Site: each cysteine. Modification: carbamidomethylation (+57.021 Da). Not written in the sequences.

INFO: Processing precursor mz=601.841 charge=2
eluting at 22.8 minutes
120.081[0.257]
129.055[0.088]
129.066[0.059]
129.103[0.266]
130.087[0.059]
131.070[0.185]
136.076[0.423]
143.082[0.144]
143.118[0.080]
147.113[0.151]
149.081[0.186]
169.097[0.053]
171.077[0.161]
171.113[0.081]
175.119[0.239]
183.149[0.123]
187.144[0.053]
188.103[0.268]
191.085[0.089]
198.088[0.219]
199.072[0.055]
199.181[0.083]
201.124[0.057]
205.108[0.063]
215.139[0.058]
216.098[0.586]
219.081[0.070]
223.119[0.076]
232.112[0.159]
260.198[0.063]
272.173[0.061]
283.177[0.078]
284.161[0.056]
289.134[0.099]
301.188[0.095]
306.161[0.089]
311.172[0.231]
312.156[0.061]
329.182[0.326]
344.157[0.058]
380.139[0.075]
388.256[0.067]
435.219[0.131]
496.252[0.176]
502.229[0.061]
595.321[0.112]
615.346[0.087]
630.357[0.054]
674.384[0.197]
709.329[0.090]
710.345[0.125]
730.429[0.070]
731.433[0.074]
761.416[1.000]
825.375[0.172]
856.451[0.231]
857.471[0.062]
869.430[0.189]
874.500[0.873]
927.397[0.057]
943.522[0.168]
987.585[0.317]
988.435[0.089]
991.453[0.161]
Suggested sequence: NTLISASQQLK
Assignment confidence: 0.99
Other candidates: none found
PTMs: none; Molecular formula: C51H91N15O18; Calculated monoisotopic mass: 1201.6667 Da; Matched intensity: 50%; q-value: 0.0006; Order not fixed by the main ion series: N1-T2, A6-Q8
Fragment ions:
129.103  y1-H2O
130.087  y1-NH3
147.113  y1
187.144  internal TL-CO
188.103  a2
198.088  b2-H2O
199.072  b2-NH3
201.124  internal IS
215.139  internal TL
216.098  b2
260.198  y2
301.188  a3
311.172  b3-H2O
312.156  b3-NH3
329.182  b3
344.157  internal SQQ
388.256  y3
674.384  y6
761.416  y7
857.471  y8-NH3
874.500  y8
987.585  y9

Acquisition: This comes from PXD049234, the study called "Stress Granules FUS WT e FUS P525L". Taxon: Homo sapiens. Recorded for this sample: material: stress granule immunoprecipitate; genotype: FUS P525L; treatment: anti-GFP pull-down (GFP-G3BP1); stress: sodium arsenite 0.5 mM. Digestion: trypsin. Fragmentation by HCD; spectra measured on Orbitrap Exploris 480.